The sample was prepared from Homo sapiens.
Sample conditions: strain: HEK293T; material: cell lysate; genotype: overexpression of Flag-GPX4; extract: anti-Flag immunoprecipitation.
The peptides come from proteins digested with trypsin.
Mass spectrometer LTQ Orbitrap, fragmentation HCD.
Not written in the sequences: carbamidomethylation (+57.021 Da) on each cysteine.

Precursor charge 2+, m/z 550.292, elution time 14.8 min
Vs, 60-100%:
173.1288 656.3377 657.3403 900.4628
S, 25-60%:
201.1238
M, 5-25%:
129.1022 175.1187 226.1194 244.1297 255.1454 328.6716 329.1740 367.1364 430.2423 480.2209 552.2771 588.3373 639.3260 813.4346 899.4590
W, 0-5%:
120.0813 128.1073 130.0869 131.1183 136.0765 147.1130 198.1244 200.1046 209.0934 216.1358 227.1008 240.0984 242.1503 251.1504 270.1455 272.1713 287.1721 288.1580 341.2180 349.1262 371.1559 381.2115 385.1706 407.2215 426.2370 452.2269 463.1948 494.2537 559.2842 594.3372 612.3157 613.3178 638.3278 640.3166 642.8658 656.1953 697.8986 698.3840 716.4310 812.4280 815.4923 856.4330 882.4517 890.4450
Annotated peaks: a2+ = 173.13 | y6+ = 656.34 | b2+ = 201.12 | internal-SK(fo) = 244.13 | y8+ = 899.46 | y4+ = 430.24 | internal-SK(fo)-H2O = 226.12 | y6++ = 328.67 | y1+ = 175.12 | y2-NH3+ = 255.15 | y2+ = 272.17 | y7+ = 812.43 | y6-H2O+ = 638.33 | y5+ = 559.28 | b4-H2O+ = 426.24 | b3+ = 288.16 | internal-PE = 227.10 | b3-H2O+ = 270.15 | internal-PE-H2O = 209.09 | internal-PEGT = 385.17 | internal-SK(fo)-CO = 216.14
Possible sequences:
  SISK(fo)PEGTPR | 0.90
PTMs: formylation on K4
Monoisotopic mass: 1098.5669 Da
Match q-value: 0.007
Measured neutral mass: 1098.569 Da
Order not shown by the fragments: S1-I2, G7-T8